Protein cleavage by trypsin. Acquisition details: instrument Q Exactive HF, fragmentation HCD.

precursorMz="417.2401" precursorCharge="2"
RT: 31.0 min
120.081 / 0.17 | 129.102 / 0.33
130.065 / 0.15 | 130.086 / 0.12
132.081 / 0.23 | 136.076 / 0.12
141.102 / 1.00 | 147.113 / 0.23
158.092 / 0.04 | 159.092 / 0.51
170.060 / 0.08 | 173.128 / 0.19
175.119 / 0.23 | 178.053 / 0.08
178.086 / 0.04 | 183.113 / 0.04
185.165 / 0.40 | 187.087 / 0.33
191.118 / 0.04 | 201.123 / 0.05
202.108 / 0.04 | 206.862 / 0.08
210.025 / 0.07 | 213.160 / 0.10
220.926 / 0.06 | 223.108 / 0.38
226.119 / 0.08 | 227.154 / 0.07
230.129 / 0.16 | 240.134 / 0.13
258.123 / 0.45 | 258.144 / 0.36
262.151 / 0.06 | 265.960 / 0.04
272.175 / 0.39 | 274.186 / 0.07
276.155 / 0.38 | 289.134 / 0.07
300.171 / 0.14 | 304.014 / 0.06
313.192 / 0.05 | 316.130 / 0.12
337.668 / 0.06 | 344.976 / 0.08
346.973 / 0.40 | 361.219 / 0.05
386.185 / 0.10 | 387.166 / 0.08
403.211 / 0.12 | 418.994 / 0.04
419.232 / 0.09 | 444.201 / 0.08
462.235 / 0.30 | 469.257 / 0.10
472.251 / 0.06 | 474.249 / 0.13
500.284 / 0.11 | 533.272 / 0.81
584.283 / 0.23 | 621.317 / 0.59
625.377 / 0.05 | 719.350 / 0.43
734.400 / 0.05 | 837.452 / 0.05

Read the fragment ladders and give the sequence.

With a charge of 2+, the precursor at m/z 417.2401 amounts to 832.466 Da as a neutral molecule.

y-ion series, C-terminus onward, starting at 19.018 (water plus a proton):
y1 175.119: +156.101 = R
y3 403.211: +228.092 = a gap that could be D + L/I, or E + V, or M + P, or N + N
y4 474.249: +71.038 = A
y5 621.317: +147.068 = F
y6 734.400: +113.083 = L/I
Gap from the last y ion to MH+: 99.07 = V

That gives VLFA{228.092}R; these steps do not settle the rest. Any L could be I.

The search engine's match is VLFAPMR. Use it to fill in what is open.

228.092 = PM (calculated 228.093)
Total: 832.463 Da calculated, 832.466 Da from the precursor.

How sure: almost certain, 99%
Assignments:
175.119 y1+
403.211 y3+
474.249 y4+
621.317 y5+
734.400 y6+
213.160 b2+
158.092 y1-NH3+
289.134 y2-NH3+
386.185 y3-NH3+
185.165 a2+
120.081 imm F